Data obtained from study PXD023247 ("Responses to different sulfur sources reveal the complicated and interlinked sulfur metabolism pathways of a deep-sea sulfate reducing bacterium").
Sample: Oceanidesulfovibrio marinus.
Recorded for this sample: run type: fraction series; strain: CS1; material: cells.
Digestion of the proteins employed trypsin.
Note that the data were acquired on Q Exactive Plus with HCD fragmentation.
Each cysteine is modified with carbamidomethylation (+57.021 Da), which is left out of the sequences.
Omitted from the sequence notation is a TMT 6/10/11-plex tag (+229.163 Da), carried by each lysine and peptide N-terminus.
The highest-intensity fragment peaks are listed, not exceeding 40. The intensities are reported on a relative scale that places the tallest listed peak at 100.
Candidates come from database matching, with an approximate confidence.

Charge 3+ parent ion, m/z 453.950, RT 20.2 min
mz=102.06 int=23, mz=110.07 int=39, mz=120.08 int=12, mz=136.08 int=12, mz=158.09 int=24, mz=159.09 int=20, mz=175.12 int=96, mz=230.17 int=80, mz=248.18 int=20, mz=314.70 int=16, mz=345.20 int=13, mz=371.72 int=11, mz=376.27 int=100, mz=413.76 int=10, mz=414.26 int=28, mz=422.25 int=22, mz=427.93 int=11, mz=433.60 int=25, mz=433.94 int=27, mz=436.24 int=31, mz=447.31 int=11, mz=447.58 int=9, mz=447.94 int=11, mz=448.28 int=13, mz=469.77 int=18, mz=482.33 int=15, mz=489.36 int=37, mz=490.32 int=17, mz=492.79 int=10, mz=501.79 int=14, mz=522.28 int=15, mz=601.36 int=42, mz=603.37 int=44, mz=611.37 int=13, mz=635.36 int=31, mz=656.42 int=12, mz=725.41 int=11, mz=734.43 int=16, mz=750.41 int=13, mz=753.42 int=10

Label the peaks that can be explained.
y1 376.27, y2 489.36, b3 2+ 314.70, b4 2+ 371.72, b5 2+ 436.24, b6 2+ 492.79, b2-NH3 482.33, b3-NH3 611.37, b4-NH3 725.41, parent-H2O 3+ 447.94, parent-NH3 3+ 448.28, imm E 102.06, intact tag 230.17

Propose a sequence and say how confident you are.
#1 RLENELK: confident, 99%

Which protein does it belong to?
Uncharacterized protein (DQK91_01845, A0A6P1ZQ47), residues 145 to 151; it is shared, with other genes numbering 1.